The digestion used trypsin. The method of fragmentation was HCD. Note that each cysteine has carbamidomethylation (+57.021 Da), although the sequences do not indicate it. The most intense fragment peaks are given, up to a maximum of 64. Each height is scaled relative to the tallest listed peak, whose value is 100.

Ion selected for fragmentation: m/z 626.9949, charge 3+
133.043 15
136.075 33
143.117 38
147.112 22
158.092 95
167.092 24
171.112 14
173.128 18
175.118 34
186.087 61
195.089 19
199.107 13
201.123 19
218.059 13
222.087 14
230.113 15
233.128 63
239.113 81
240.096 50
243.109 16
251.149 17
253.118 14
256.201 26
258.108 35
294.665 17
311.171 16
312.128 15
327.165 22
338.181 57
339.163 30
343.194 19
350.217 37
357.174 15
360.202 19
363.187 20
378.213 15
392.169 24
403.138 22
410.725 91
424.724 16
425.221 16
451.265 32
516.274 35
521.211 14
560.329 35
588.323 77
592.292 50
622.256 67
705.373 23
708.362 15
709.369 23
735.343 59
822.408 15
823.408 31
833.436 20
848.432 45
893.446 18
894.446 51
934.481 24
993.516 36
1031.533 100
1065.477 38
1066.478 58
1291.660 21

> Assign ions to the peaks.
147.112 = y1+, 363.187 = y3+, 592.292 = y5+, 705.373 = y6+, 833.436 = y7+, 934.481 = y8+, 1031.533 = y9+, 516.274 = y9++, 1291.660 = y11+, 239.113 = b2+, 338.181 = b3+, 451.265 = b4+, 588.323 = b5+, 294.665 = b5++, 343.194 = b6++, 848.432 = b7+, 424.724 = b7++, 560.329 = a5+, 327.165 = int(PTQ), 350.217 = int(HVL), 136.075 = imm. Y

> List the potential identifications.
1) THVLHPYPTQITQSEK, probability 0.99